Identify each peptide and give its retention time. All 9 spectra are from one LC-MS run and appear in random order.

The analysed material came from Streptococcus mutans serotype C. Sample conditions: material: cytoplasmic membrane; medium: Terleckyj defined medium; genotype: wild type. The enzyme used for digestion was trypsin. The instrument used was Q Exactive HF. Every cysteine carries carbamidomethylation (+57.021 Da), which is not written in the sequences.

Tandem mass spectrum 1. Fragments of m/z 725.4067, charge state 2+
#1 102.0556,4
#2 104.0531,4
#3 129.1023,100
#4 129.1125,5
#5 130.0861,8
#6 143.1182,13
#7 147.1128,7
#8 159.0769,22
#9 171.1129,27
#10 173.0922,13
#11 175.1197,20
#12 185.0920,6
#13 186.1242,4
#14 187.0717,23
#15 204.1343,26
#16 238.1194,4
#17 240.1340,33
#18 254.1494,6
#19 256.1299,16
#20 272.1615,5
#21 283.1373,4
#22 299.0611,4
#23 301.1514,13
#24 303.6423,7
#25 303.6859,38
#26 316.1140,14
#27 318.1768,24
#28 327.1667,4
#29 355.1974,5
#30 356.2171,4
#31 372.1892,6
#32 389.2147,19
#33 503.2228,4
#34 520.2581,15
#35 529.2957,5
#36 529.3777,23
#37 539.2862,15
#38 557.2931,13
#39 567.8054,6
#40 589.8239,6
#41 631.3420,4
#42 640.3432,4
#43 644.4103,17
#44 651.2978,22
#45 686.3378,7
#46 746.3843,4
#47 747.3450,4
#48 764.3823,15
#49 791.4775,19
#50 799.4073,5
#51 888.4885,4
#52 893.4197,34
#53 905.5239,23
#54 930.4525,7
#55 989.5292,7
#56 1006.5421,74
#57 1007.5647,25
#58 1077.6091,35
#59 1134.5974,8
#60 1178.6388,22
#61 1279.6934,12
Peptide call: VATTATNFDILKR
Confidence: 0.99
Peak annotations:
#1 102.0556,4 "unassigned"
#2 104.0531,4 "unassigned"
#3 129.1023,100 "unassigned"
#4 129.1125,5 "Imm-R"
#5 130.0861,8 "unassigned"
#6 143.1182,13 "a(2)"
#7 147.1128,7 "unassigned"
#8 159.0769,22 "unassigned"
#9 171.1129,27 "b(2)"
#10 173.0922,13 "unassigned"
#11 175.1197,20 "y(1)"
#12 185.0920,6 "unassigned"
#13 186.1242,4 "unassigned"
#14 187.0717,23 "unassigned"
#15 204.1343,26 "unassigned"
#16 238.1194,4 "unassigned"
#17 240.1340,33 "unassigned"
#18 254.1494,6 "b(3)-H2O"
#19 256.1299,16 "unassigned"
#20 272.1615,5 "b(3)"
#21 283.1373,4 "unassigned"
#22 299.0611,4 "unassigned"
#23 301.1514,13 "unassigned"
#24 303.6423,7 "unassigned"
#25 303.6859,38 "unassigned"
#26 316.1140,14 "unassigned"
#27 318.1768,24 "unassigned"
#28 327.1667,4 "unassigned"
#29 355.1974,5 "b(4)-H2O"
#30 356.2171,4 "unassigned"
#31 372.1892,6 "unassigned"
#32 389.2147,19 "unassigned"
#33 503.2228,4 "unassigned"
#34 520.2581,15 "unassigned"
#35 529.2957,5 "unassigned"
#36 529.3777,23 "y(4)"
#37 539.2862,15 "unassigned"
#38 557.2931,13 "unassigned"
#39 567.8054,6 "unassigned"
#40 589.8239,6 "y(10)++"
#41 631.3420,4 "y(11)-H2O++"
#42 640.3432,4 "y(11)++"
#43 644.4103,17 "y(5)"
#44 651.2978,22 "unassigned"
#45 686.3378,7 "unassigned"
#46 746.3843,4 "unassigned"
#47 747.3450,4 "unassigned"
#48 764.3823,15 "unassigned"
#49 791.4775,19 "y(6)"
#50 799.4073,5 "unassigned"
#51 888.4885,4 "y(7)-NH3"
#52 893.4197,34 "unassigned"
#53 905.5239,23 "y(7)"
#54 930.4525,7 "unassigned"
#55 989.5292,7 "y(8)-NH3"
#56 1006.5421,74 "unassigned"
#57 1007.5647,25 "unassigned"
#58 1077.6091,35 "y(9)"
#59 1134.5974,8 "unassigned"
#60 1178.6388,22 "y(10)"
#61 1279.6934,12 "y(11)"
Another precursor seems to contribute: DAEKLEIMMANGK, 2+, precursor 725.36. Ions: 147.1128 = y(1); 187.0717 = b(2); 204.1343 = y(2); 316.1140 = b(3); 318.1768 = y(3); 389.2147 = y(4); 520.2581 = y(5); 557.2931 = b(5); 651.2978 = y(6); 686.3378 = b(6); 764.3823 = y(7); 893.4197 = y(8); 1134.5974 = y(10)
Recorded at 50.7 min

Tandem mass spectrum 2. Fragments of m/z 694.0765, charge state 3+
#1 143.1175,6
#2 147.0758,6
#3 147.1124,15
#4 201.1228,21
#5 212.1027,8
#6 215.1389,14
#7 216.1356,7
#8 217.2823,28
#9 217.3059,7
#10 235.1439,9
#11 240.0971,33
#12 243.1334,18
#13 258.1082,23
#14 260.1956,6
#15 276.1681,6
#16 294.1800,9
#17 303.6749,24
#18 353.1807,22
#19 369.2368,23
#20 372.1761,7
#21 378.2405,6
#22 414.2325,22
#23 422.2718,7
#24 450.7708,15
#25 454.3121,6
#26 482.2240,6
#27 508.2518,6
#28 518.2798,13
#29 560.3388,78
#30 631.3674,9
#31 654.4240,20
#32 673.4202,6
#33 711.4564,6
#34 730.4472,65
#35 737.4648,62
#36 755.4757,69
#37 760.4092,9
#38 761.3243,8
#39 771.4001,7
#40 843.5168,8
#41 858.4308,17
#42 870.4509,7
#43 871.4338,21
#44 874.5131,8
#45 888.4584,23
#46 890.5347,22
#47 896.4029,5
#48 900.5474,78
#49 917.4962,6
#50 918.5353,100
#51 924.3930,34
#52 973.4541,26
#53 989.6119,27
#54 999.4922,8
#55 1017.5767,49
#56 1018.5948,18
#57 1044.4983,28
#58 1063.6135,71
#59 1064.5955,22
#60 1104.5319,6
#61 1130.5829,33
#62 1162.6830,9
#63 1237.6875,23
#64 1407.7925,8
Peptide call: RVVVSLTYVYGIGLPTSKK
Confidence: 0.99
Peak annotations:
#1 143.1175,6 "unassigned"
#2 147.0758,6 "unassigned"
#3 147.1124,15 "y(1)"
#4 201.1228,21 "internal SL"
#5 212.1027,8 "unassigned"
#6 215.1389,14 "internal LT"
#7 216.1356,7 "internal SK"
#8 217.2823,28 "unassigned"
#9 217.3059,7 "unassigned"
#10 235.1439,9 "unassigned"
#11 240.0971,33 "unassigned"
#12 243.1334,18 "unassigned"
#13 258.1082,23 "unassigned"
#14 260.1956,6 "unassigned"
#15 276.1681,6 "unassigned"
#16 294.1800,9 "unassigned"
#17 303.6749,24 "unassigned"
#18 353.1807,22 "unassigned"
#19 369.2368,23 "b(7)-H2O++"
#20 372.1761,7 "unassigned"
#21 378.2405,6 "b(7)++"
#22 414.2325,22 "internal PTSK"
#23 422.2718,7 "y(8)++"
#24 450.7708,15 "unassigned"
#25 454.3121,6 "b(4)"
#26 482.2240,6 "unassigned"
#27 508.2518,6 "unassigned"
#28 518.2798,13 "unassigned"
#29 560.3388,78 "y(5)"
#30 631.3674,9 "unassigned"
#31 654.4240,20 "b(6)"
#32 673.4202,6 "y(6)"
#33 711.4564,6 "unassigned"
#34 730.4472,65 "y(7)"
#35 737.4648,62 "b(7)-H2O"
#36 755.4757,69 "b(7)"
#37 760.4092,9 "unassigned"
#38 761.3243,8 "unassigned"
#39 771.4001,7 "unassigned"
#40 843.5168,8 "y(8)"
#41 858.4308,17 "unassigned"
#42 870.4509,7 "unassigned"
#43 871.4338,21 "unassigned"
#44 874.5131,8 "unassigned"
#45 888.4584,23 "unassigned"
#46 890.5347,22 "unassigned"
#47 896.4029,5 "unassigned"
#48 900.5474,78 "y(9)"
#49 917.4962,6 "unassigned"
#50 918.5353,100 "b(8)"
#51 924.3930,34 "unassigned"
#52 973.4541,26 "unassigned"
#53 989.6119,27 "unassigned"
#54 999.4922,8 "unassigned"
#55 1017.5767,49 "unassigned"
#56 1018.5948,18 "unassigned"
#57 1044.4983,28 "unassigned"
#58 1063.6135,71 "y(10)"
#59 1064.5955,22 "unassigned"
#60 1104.5319,6 "unassigned"
#61 1130.5829,33 "unassigned"
#62 1162.6830,9 "y(11)"
#63 1237.6875,23 "b(11)"
#64 1407.7925,8 "b(13)"
Another precursor seems to contribute: DSTDVKDYIADSSDFKFK, 3+, precursor 694.33. Ions: 294.1800 = y(2); 761.3243 = b(7); 771.4001 = y(6); 858.4308 = y(7); 924.3930 = b(8); 973.4541 = y(8); 1044.4983 = y(9)
Recorded at 75.3 min

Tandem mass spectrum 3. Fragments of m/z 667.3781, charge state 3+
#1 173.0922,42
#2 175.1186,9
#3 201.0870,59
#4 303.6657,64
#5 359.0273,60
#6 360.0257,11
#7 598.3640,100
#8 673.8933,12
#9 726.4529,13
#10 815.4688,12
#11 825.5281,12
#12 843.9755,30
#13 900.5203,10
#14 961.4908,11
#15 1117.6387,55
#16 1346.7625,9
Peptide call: AEIGPSVTKYEVKPAVGVR
Confidence: 0.99
Peak annotations:
#1 173.0922,42 "a(2)"
#2 175.1186,9 "y(1)"
#3 201.0870,59 "b(2)"
#4 303.6657,64 "unassigned"
#5 359.0273,60 "unassigned"
#6 360.0257,11 "unassigned"
#7 598.3640,100 "y(6)"
#8 673.8933,12 "y(12)++"
#9 726.4529,13 "y(7)"
#10 815.4688,12 "y(15)++"
#11 825.5281,12 "y(8)"
#12 843.9755,30 "y(16)++"
#13 900.5203,10 "y(17)++"
#14 961.4908,11 "unassigned"
#15 1117.6387,55 "y(10)"
#16 1346.7625,9 "y(12)"
Recorded at 46.7 min

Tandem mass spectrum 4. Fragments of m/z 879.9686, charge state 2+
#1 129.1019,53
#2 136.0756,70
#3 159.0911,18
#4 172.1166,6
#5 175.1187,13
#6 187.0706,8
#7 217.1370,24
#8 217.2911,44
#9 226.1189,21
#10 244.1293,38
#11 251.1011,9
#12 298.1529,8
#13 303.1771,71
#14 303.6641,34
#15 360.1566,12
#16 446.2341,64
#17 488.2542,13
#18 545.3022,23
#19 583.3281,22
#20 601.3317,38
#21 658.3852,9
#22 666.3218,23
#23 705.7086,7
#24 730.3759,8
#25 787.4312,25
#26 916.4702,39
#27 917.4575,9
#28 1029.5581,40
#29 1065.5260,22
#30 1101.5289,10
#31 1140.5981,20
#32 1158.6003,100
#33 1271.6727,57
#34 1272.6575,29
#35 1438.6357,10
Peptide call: MLDKIELEEIVPSSR
Confidence: 0.99
Peak annotations:
#1 129.1019,53 "unassigned"
#2 136.0756,70 "unassigned"
#3 159.0911,18 "unassigned"
#4 172.1166,6 "unassigned"
#5 175.1187,13 "y(1)"
#6 187.0706,8 "unassigned"
#7 217.1370,24 "a(2)"
#8 217.2911,44 "unassigned"
#9 226.1189,21 "unassigned"
#10 244.1293,38 "internal DK"
#11 251.1011,9 "unassigned"
#12 298.1529,8 "unassigned"
#13 303.1771,71 "unassigned"
#14 303.6641,34 "unassigned"
#15 360.1566,12 "b(3)"
#16 446.2341,64 "y(4)"
#17 488.2542,13 "b(4)"
#18 545.3022,23 "y(5)"
#19 583.3281,22 "b(5)-H2O"
#20 601.3317,38 "b(5)"
#21 658.3852,9 "y(6)"
#22 666.3218,23 "unassigned"
#23 705.7086,7 "unassigned"
#24 730.3759,8 "b(6)"
#25 787.4312,25 "y(7)"
#26 916.4702,39 "y(8)"
#27 917.4575,9 "unassigned"
#28 1029.5581,40 "y(9)"
#29 1065.5260,22 "unassigned"
#30 1101.5289,10 "b(9)"
#31 1140.5981,20 "y(10)-H2O"
#32 1158.6003,100 "y(10)"
#33 1271.6727,57 "y(11)"
#34 1272.6575,29 "unassigned"
#35 1438.6357,10 "unassigned"
Recorded at 77.5 min

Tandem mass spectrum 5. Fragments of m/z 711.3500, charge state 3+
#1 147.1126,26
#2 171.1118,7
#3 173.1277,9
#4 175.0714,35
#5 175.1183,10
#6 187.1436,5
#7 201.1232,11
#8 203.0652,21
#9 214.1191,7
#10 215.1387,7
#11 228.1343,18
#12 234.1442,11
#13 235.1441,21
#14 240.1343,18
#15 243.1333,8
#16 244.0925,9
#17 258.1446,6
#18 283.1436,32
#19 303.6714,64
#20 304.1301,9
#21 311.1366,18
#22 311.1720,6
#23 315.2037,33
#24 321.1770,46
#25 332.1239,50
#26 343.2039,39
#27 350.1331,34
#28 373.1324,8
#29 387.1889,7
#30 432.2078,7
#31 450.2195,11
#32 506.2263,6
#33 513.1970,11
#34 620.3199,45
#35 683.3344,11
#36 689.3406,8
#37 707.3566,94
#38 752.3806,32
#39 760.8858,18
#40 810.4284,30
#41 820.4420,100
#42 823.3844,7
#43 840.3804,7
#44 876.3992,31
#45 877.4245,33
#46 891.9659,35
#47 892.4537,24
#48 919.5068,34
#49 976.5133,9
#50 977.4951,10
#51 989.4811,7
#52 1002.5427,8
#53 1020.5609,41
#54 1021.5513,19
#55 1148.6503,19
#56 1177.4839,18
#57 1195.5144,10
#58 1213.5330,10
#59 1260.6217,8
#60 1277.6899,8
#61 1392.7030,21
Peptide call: DSFYVQDEKTVLSGLESSK
Confidence: 0.99
Peak annotations:
#1 147.1126,26 "y(1)"
#2 171.1118,7 "internal GL"
#3 173.1277,9 "internal TV-CO"
#4 175.0714,35 "a(2)"
#5 175.1183,10 "unassigned"
#6 187.1436,5 "unassigned"
#7 201.1232,11 "internal TV"
#8 203.0652,21 "b(2)"
#9 214.1191,7 "unassigned"
#10 215.1387,7 "internal LE-CO"
#11 228.1343,18 "internal VQ"
#12 234.1442,11 "y(2)"
#13 235.1441,21 "unassigned"
#14 240.1343,18 "internal EK-H2O"
#15 243.1333,8 "internal LE"
#16 244.0925,9 "internal QD"
#17 258.1446,6 "internal EK"
#18 283.1436,32 "internal FY-CO"
#19 303.6714,64 "unassigned"
#20 304.1301,9 "unassigned"
#21 311.1366,18 "internal FY"
#22 311.1720,6 "unassigned"
#23 315.2037,33 "unassigned"
#24 321.1770,46 "y(3)"
#25 332.1239,50 "b(3)-H2O"
#26 343.2039,39 "unassigned"
#27 350.1331,34 "b(3)"
#28 373.1324,8 "internal QDE"
#29 387.1889,7 "internal SGLE"
#30 432.2078,7 "y(4)-H2O"
#31 450.2195,11 "y(4)"
#32 506.2263,6 "internal YVQD"
#33 513.1970,11 "b(4)"
#34 620.3199,45 "y(6)"
#35 683.3344,11 "unassigned"
#36 689.3406,8 "y(7)-H2O"
#37 707.3566,94 "y(7)"
#38 752.3806,32 "y(14)-NH3++"
#39 760.8858,18 "y(14)++"
#40 810.4284,30 "y(15)++"
#41 820.4420,100 "y(8)"
#42 823.3844,7 "unassigned"
#43 840.3804,7 "unassigned"
#44 876.3992,31 "unassigned"
#45 877.4245,33 "unassigned"
#46 891.9659,35 "y(16)++"
#47 892.4537,24 "unassigned"
#48 919.5068,34 "y(9)"
#49 976.5133,9 "unassigned"
#50 977.4951,10 "unassigned"
#51 989.4811,7 "unassigned"
#52 1002.5427,8 "y(10)-H2O"
#53 1020.5609,41 "y(10)"
#54 1021.5513,19 "unassigned"
#55 1148.6503,19 "y(11)"
#56 1177.4839,18 "unassigned"
#57 1195.5144,10 "b(10)-H2O"
#58 1213.5330,10 "b(10)"
#59 1260.6217,8 "unassigned"
#60 1277.6899,8 "y(12)"
#61 1392.7030,21 "y(13)"
Recorded at 86.2 min

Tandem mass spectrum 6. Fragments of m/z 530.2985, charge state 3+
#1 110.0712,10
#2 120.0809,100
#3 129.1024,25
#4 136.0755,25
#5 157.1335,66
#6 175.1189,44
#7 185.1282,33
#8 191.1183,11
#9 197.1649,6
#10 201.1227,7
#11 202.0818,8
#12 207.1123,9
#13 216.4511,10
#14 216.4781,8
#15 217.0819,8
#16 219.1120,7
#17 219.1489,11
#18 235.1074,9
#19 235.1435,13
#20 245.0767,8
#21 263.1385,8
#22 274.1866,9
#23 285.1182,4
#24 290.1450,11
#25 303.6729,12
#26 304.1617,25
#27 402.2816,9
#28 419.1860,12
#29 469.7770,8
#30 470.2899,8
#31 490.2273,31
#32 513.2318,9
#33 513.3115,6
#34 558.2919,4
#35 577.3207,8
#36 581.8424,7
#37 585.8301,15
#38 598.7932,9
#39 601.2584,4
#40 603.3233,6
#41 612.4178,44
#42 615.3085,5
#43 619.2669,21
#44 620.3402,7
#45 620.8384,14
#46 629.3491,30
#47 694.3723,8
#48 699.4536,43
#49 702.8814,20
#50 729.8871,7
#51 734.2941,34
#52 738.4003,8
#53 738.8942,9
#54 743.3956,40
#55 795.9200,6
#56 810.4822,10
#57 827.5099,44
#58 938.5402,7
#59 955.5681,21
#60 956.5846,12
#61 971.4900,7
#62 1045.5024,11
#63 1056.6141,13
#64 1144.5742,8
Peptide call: LAFSNTQQSPIKVR
Confidence: 0.99
Peak annotations:
#1 110.0712,10 "unassigned"
#2 120.0809,100 "Imm-F"
#3 129.1024,25 "unassigned"
#4 136.0755,25 "unassigned"
#5 157.1335,66 "a(2)"
#6 175.1189,44 "y(1)"
#7 185.1282,33 "b(2)"
#8 191.1183,11 "internal AF-CO"
#9 197.1649,6 "unassigned"
#10 201.1227,7 "unassigned"
#11 202.0818,8 "internal SN"
#12 207.1123,9 "internal FS-CO"
#13 216.4511,10 "unassigned"
#14 216.4781,8 "unassigned"
#15 217.0819,8 "unassigned"
#16 219.1120,7 "internal AF"
#17 219.1489,11 "unassigned"
#18 235.1074,9 "internal FS"
#19 235.1435,13 "unassigned"
#20 245.0767,8 "unassigned"
#21 263.1385,8 "unassigned"
#22 274.1866,9 "y(2)"
#23 285.1182,4 "unassigned"
#24 290.1450,11 "unassigned"
#25 303.6729,12 "unassigned"
#26 304.1617,25 "unassigned"
#27 402.2816,9 "y(3)"
#28 419.1860,12 "unassigned"
#29 469.7770,8 "y(8)-NH3++"
#30 470.2899,8 "unassigned"
#31 490.2273,31 "unassigned"
#32 513.2318,9 "unassigned"
#33 513.3115,6 "unassigned"
#34 558.2919,4 "unassigned"
#35 577.3207,8 "y(10)-NH3++"
#36 581.8424,7 "unassigned"
#37 585.8301,15 "y(10)++"
#38 598.7932,9 "unassigned"
#39 601.2584,4 "unassigned"
#40 603.3233,6 "unassigned"
#41 612.4178,44 "y(5)"
#42 615.3085,5 "unassigned"
#43 619.2669,21 "unassigned"
#44 620.3402,7 "y(11)-H2O++"
#45 620.8384,14 "y(11)-NH3++"
#46 629.3491,30 "y(11)++"
#47 694.3723,8 "y(12)-NH3++"
#48 699.4536,43 "y(6)"
#49 702.8814,20 "y(12)++"
#50 729.8871,7 "y(13)-NH3++"
#51 734.2941,34 "unassigned"
#52 738.4003,8 "y(13)++"
#53 738.8942,9 "unassigned"
#54 743.3956,40 "unassigned"
#55 795.9200,6 "unassigned"
#56 810.4822,10 "y(7)-NH3"
#57 827.5099,44 "y(7)"
#58 938.5402,7 "y(8)-NH3"
#59 955.5681,21 "y(8)"
#60 956.5846,12 "unassigned"
#61 971.4900,7 "unassigned"
#62 1045.5024,11 "unassigned"
#63 1056.6141,13 "y(9)"
#64 1144.5742,8 "unassigned"
Another precursor seems to contribute: KIIDASDIDEAEDR, 3+, precursor 530.59. Ions: 290.1450 = y(2); 419.1860 = y(3); 490.2273 = y(4); 619.2669 = y(5); 734.2941 = y(6); 743.3956 = b(7)
Recorded at 43.6 min

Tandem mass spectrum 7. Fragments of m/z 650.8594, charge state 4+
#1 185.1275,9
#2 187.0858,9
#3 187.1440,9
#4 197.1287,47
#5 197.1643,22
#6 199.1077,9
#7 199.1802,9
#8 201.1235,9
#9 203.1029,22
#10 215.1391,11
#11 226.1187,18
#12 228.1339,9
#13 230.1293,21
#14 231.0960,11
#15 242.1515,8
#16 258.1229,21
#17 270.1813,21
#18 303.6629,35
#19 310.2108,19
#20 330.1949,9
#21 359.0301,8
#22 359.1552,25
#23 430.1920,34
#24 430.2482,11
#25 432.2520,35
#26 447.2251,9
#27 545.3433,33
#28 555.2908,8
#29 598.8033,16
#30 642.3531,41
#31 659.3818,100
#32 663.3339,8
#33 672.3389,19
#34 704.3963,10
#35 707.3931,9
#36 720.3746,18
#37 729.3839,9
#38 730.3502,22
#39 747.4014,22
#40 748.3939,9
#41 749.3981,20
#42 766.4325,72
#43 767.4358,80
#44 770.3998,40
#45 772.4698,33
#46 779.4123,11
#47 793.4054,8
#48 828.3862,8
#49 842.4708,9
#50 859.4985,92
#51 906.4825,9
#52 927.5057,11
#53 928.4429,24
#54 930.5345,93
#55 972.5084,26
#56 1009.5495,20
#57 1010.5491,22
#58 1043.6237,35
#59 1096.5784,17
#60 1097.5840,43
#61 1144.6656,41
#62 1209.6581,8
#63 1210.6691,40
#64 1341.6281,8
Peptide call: KLLDNYPQHSFITLASLNLKER
Confidence: 0.99
Peak annotations:
#1 185.1275,9 "internal LA"
#2 187.0858,9 "unassigned"
#3 187.1440,9 "internal IT-CO"
#4 197.1287,47 "internal IT-H2O"
#5 197.1643,22 "unassigned"
#6 199.1077,9 "unassigned"
#7 199.1802,9 "unassigned"
#8 201.1235,9 "internal SL"
#9 203.1029,22 "unassigned"
#10 215.1391,11 "internal IT"
#11 226.1187,18 "internal PQ"
#12 228.1339,9 "internal LN"
#13 230.1293,21 "unassigned"
#14 231.0960,11 "unassigned"
#15 242.1515,8 "unassigned"
#16 258.1229,21 "unassigned"
#17 270.1813,21 "unassigned"
#18 303.6629,35 "unassigned"
#19 310.2108,19 "unassigned"
#20 330.1949,9 "y(5)++"
#21 359.0301,8 "unassigned"
#22 359.1552,25 "unassigned"
#23 430.1920,34 "unassigned"
#24 430.2482,11 "y(7)++"
#25 432.2520,35 "y(3)"
#26 447.2251,9 "unassigned"
#27 545.3433,33 "y(4)"
#28 555.2908,8 "b(9)++"
#29 598.8033,16 "b(10)++"
#30 642.3531,41 "y(5)-NH3"
#31 659.3818,100 "y(5)"
#32 663.3339,8 "b(11)-H2O++"
#33 672.3389,19 "b(11)++"
#34 704.3963,10 "unassigned"
#35 707.3931,9 "unassigned"
#36 720.3746,18 "b(12)-NH3++"
#37 729.3839,9 "b(6)-H2O"
#38 730.3502,22 "unassigned"
#39 747.4014,22 "b(6)"
#40 748.3939,9 "unassigned"
#41 749.3981,20 "y(19)+++"
#42 766.4325,72 "b(20)+++"
#43 767.4358,80 "unassigned"
#44 770.3998,40 "b(13)-H2O++"
#45 772.4698,33 "y(6)"
#46 779.4123,11 "b(13)++"
#47 793.4054,8 "unassigned"
#48 828.3862,8 "unassigned"
#49 842.4708,9 "y(7)-NH3"
#50 859.4985,92 "y(7)"
#51 906.4825,9 "b(16)-NH3++"
#52 927.5057,11 "y(16)++"
#53 928.4429,24 "unassigned"
#54 930.5345,93 "y(8)"
#55 972.5084,26 "b(8)"
#56 1009.5495,20 "unassigned"
#57 1010.5491,22 "unassigned"
#58 1043.6237,35 "y(9)"
#59 1096.5784,17 "unassigned"
#60 1097.5840,43 "unassigned"
#61 1144.6656,41 "y(10)"
#62 1209.6581,8 "unassigned"
#63 1210.6691,40 "unassigned"
#64 1341.6281,8 "unassigned"
Recorded at 80.3 min

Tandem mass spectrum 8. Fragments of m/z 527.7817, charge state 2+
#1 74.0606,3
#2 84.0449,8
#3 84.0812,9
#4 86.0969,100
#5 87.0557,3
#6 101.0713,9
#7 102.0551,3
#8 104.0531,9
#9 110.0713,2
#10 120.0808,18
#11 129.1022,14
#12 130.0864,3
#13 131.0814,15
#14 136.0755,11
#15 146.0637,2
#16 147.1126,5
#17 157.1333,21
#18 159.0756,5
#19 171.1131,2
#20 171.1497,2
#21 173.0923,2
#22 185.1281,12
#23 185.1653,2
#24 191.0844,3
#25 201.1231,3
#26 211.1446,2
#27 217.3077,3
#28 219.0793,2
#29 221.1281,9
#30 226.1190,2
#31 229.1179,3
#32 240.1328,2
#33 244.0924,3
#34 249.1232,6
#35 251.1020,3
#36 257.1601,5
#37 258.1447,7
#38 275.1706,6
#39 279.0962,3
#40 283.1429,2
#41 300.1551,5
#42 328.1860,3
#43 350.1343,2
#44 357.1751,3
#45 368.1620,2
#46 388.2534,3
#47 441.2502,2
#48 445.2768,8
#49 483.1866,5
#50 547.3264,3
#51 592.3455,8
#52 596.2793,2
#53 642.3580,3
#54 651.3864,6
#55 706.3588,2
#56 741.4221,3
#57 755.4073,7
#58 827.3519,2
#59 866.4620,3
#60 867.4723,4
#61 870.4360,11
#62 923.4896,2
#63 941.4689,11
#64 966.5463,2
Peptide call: IADYFGLQK
Confidence: 0.99
Peak annotations:
#1 74.0606,3 "unassigned"
#2 84.0449,8 "Imm-Q-NH3"
#3 84.0812,9 "Imm-K-NH3"
#4 86.0969,100 "Imm-L/I"
#5 87.0557,3 "unassigned"
#6 101.0713,9 "Imm-Q"
#7 102.0551,3 "unassigned"
#8 104.0531,9 "unassigned"
#9 110.0713,2 "unassigned"
#10 120.0808,18 "Imm-F"
#11 129.1022,14 "y(1)-H2O"
#12 130.0864,3 "y(1)-NH3"
#13 131.0814,15 "unassigned"
#14 136.0755,11 "Imm-Y"
#15 146.0637,2 "unassigned"
#16 147.1126,5 "y(1)"
#17 157.1333,21 "a(2)"
#18 159.0756,5 "unassigned"
#19 171.1131,2 "internal GL"
#20 171.1497,2 "unassigned"
#21 173.0923,2 "unassigned"
#22 185.1281,12 "b(2)"
#23 185.1653,2 "unassigned"
#24 191.0844,3 "unassigned"
#25 201.1231,3 "unassigned"
#26 211.1446,2 "unassigned"
#27 217.3077,3 "unassigned"
#28 219.0793,2 "unassigned"
#29 221.1281,9 "unassigned"
#30 226.1190,2 "unassigned"
#31 229.1179,3 "unassigned"
#32 240.1328,2 "unassigned"
#33 244.0924,3 "unassigned"
#34 249.1232,6 "unassigned"
#35 251.1020,3 "internal DY-CO"
#36 257.1601,5 "y(2)-H2O"
#37 258.1447,7 "y(2)-NH3"
#38 275.1706,6 "y(2)"
#39 279.0962,3 "internal DY"
#40 283.1429,2 "unassigned"
#41 300.1551,5 "b(3)"
#42 328.1860,3 "unassigned"
#43 350.1343,2 "internal ADY"
#44 357.1751,3 "unassigned"
#45 368.1620,2 "internal YFG"
#46 388.2534,3 "y(3)"
#47 441.2502,2 "unassigned"
#48 445.2768,8 "y(4)"
#49 483.1866,5 "internal DYFG"
#50 547.3264,3 "unassigned"
#51 592.3455,8 "y(5)"
#52 596.2793,2 "unassigned"
#53 642.3580,3 "unassigned"
#54 651.3864,6 "unassigned"
#55 706.3588,2 "unassigned"
#56 741.4221,3 "unassigned"
#57 755.4073,7 "y(6)"
#58 827.3519,2 "unassigned"
#59 866.4620,3 "unassigned"
#60 867.4723,4 "unassigned"
#61 870.4360,11 "y(7)"
#62 923.4896,2 "unassigned"
#63 941.4689,11 "y(8)"
#64 966.5463,2 "unassigned"
Recorded at 59.2 min

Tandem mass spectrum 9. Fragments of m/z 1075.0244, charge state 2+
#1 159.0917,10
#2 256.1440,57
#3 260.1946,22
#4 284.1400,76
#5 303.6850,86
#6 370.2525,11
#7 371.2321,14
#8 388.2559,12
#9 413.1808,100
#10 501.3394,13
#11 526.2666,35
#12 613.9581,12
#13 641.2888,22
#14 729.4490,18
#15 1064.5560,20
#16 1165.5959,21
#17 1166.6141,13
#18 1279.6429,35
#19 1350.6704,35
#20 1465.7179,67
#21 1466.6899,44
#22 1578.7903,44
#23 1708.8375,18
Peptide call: SAPWELDANTGYDDLLQLK
Confidence: 0.99
Peak annotations:
#1 159.0917,10 "Imm-W"
#2 256.1440,57 "unassigned"
#3 260.1946,22 "y(2)"
#4 284.1400,76 "unassigned"
#5 303.6850,86 "unassigned"
#6 370.2525,11 "unassigned"
#7 371.2321,14 "y(3)-NH3"
#8 388.2559,12 "y(3)"
#9 413.1808,100 "internal PWE"
#10 501.3394,13 "y(4)"
#11 526.2666,35 "internal PWEL"
#12 613.9581,12 "unassigned"
#13 641.2888,22 "internal PWELD"
#14 729.4490,18 "y(6)"
#15 1064.5560,20 "y(9)"
#16 1165.5959,21 "y(10)"
#17 1166.6141,13 "unassigned"
#18 1279.6429,35 "y(11)"
#19 1350.6704,35 "y(12)"
#20 1465.7179,67 "y(13)"
#21 1466.6899,44 "unassigned"
#22 1578.7903,44 "y(14)"
#23 1708.8375,18 "unassigned"
Recorded at 116.4 min